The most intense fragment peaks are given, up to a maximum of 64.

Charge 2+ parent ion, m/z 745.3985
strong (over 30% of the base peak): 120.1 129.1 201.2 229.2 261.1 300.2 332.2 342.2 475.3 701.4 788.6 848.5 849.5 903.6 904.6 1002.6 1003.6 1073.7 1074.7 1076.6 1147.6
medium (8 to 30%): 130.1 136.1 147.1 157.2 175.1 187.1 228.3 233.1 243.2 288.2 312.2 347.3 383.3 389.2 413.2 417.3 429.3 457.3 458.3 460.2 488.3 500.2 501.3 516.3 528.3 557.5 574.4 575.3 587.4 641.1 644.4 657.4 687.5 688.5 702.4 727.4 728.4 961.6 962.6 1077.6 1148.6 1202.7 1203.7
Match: GVMEAVDTIVQSLK - secure
Modifications: none
Calculated mass: 1488.7858 Da
Explained intensity: 42%
Bond coverage: 11 of 13
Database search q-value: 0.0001
Taxon: Exaiptasia diaphana
Order not fixed by the main ion series: G1-V2, S12-L13
Peak labels: 903.6 = y8; 1002.6 = y9; 1073.7 = y10; 129.1 = a2; 1003.6 = y9 iso1; 904.6 = y8 iso1; 788.6 = y7; 1074.7 = y10 iso1; 475.3 = y4; 1202.7 = y11; 574.4 = y5; 347.3 = y3; 687.5 = y6; 243.2 = y2-17; 288.2 = b3; 488.3 = b5; 587.4 = b6; 1203.7 = y11 iso1; 389.2 = a4; 157.2 = b2; 147.1 = y1; 457.3 = y4-18; 460.2 = a5; 417.3 = b4; 557.5 = y5-17

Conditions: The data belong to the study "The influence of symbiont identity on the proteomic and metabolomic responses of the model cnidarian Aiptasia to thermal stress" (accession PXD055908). Sample from Exaiptasia diaphana. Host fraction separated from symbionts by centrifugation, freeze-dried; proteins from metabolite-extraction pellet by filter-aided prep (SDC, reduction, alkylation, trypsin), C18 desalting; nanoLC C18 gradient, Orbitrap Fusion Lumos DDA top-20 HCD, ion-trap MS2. The sample: material: host tissue fraction (symbionts removed). The sample was digested using trypsin. Spectra were acquired by HCD fragmentation; the instrument was Orbitrap Fusion Lumos. Fragment tolerance: 0.5 m/z.